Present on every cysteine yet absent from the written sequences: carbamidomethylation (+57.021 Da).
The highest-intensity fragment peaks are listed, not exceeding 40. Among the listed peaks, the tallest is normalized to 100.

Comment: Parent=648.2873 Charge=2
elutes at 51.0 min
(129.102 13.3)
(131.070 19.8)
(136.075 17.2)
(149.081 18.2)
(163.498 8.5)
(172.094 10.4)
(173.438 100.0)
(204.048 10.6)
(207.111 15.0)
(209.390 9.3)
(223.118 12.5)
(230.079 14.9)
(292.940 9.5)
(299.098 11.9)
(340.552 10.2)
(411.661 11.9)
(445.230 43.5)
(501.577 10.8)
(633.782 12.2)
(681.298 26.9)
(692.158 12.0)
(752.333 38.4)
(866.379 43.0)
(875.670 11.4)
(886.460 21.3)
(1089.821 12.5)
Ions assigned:
y6 681.298
y7 752.333
y8 866.379
b2 230.079
b3-H2O 299.098
Candidate peptides:
1) DNSLNAMNSSSR	fairly confident, 90%
Formula: C48H82N18O22S | Precursor error: +2.2 ppm | Intensity explained: 26% | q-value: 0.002 | Protein: ATPase family AAA domain-containing protein 2 (Atad2, Q8CDM1) | Location: 837-848 | Observed mass: 1294.560 Da

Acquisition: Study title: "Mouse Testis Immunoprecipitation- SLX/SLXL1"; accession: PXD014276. The sample was sourced from Mus musculus. Experimental condition: material: testis lysate; treatment: SLX/SLXL1 antibody immunoprecipitation. Proteolysis was carried out with trypsin. Method used for fragmentation: HCD.